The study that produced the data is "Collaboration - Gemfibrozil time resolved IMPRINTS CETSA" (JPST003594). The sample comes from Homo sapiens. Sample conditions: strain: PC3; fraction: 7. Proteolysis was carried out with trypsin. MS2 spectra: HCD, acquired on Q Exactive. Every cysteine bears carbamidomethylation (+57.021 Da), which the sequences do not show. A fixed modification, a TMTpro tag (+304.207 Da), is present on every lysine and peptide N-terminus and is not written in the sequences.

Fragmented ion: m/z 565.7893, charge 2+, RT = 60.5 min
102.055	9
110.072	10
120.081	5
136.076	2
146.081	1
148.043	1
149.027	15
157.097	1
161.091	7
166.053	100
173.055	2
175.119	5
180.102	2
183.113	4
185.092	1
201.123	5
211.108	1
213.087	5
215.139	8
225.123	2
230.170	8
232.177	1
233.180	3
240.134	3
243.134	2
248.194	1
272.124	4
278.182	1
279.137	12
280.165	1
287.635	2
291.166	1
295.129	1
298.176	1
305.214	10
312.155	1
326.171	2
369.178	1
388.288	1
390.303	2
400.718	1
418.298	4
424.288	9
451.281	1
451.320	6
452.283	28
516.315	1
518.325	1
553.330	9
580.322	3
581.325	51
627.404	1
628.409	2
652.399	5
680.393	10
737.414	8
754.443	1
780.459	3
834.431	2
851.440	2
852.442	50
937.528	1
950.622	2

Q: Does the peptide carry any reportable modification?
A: Yes - oxidation on M7.

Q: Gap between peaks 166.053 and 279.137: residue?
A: Difference 113.084, in line with leucine or isoleucine (L/I) (residue mass 113.084).

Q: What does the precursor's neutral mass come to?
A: Evaluating 2 × (m/z − 1.00728) gives 1129.564 Da.

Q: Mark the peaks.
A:
  166.053 y1 +M(ox)
  279.137 y2 +I
  452.283 b1 +F
  581.325 b2 +E
  680.393 b3 +V
  737.414 b4 +G
  852.442 b5 +D
  148.043 y1-H2O
  215.139 y2-CH4SO
  834.431 b5-H2O
  424.288 a1
  553.330 a2
  652.399 a3
  157.097 internal-VG
  173.055 internal-GD
  272.124 internal-VGD
  102.055 immonium E
  120.081 immonium F
  305.214 intact tag

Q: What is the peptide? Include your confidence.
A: FEVGDIM(ox)
Probability correct: 99%
Other possibilities: nothing close

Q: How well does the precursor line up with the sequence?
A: By calculation the m/z is 565.7898, which means an error of -0.8 ppm.

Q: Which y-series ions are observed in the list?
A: y1 and y2.